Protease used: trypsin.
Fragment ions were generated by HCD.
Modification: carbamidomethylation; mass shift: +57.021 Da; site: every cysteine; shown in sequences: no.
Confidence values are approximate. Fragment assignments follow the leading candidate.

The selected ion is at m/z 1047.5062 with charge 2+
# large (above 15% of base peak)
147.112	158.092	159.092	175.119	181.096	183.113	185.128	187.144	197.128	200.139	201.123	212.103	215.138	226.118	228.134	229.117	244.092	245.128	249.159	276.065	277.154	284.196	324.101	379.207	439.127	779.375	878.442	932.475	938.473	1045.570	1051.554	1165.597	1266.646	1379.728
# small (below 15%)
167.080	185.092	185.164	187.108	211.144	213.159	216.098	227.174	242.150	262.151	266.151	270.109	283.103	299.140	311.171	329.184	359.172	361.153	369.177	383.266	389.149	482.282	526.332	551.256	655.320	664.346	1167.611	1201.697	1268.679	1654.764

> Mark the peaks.
y1 +R (175.12) | y3 +GF (379.21) | y5 +FE (655.32) | y8 +PSV (938.47) | y9 +L (1051.55) | y10 +N (1165.60) | y11 +T (1266.65) | y12 +I (1379.73) | b2 +LY (277.15) | y1-NH3 (158.09) | a2 (249.16) | internal ITN-H2O (311.17) | internal ITN (329.18) | internal CDI (389.15) | internal YCD (439.13)

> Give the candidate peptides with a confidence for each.
LYYCDITNLPSVFEGFR
ID confidence: 99%

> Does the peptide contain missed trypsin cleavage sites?
No missed cleavages.

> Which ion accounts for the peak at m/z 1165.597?
m/z 1165.597 is labelled y10, which refers to the last 10 residues (NLPSVFEGFR), charge 1+.

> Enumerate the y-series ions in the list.
y1, y3, y5, y8, y9, y10, y11 and y12.

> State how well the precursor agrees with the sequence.
The m/z calculates to 1047.5037, so the error is +2.4 ppm.